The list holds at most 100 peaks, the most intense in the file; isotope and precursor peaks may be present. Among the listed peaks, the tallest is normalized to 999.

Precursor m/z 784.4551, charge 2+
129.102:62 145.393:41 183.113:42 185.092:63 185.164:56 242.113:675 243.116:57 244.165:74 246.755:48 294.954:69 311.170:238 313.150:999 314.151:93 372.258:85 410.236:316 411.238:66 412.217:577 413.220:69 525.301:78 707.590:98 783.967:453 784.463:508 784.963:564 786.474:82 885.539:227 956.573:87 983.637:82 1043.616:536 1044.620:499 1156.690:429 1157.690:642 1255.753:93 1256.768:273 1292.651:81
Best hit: [Acetyl]-AAGAVISAVVDSIKPK
Certainty: 0.99
Lower-ranked matches: none in contention
Modified residues: acetylation on the N-terminus
Formula: C70H122N18O22
Calculated monoisotopic mass: 1566.8981 Da
Mass error: -1.6 ppm
Matched intensity: 57%
Cleavages seen: 10 of 15
Observed mass: 1566.896 Da
Order taken from the database: A1-A2, V10-I13, P15-K16
Explained peaks:
129.102: y1-H2O+
185.092: b2+
242.113: b3+
243.116: b3+ M+1
244.165: y2+
313.150: b4+
314.151: b4+ M+1
372.258: y3+
412.217: b5+
413.220: b5+ M+1
525.301: b6+
786.474: y7+
885.539: y8+
956.573: y9+
1043.616: y10+
1044.620: y10+ M+1
1156.690: y11+
1255.753: y12+

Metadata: This sample is of Homo sapiens origin. For digestion, trypsin was used. Which fragmentation method? HCD.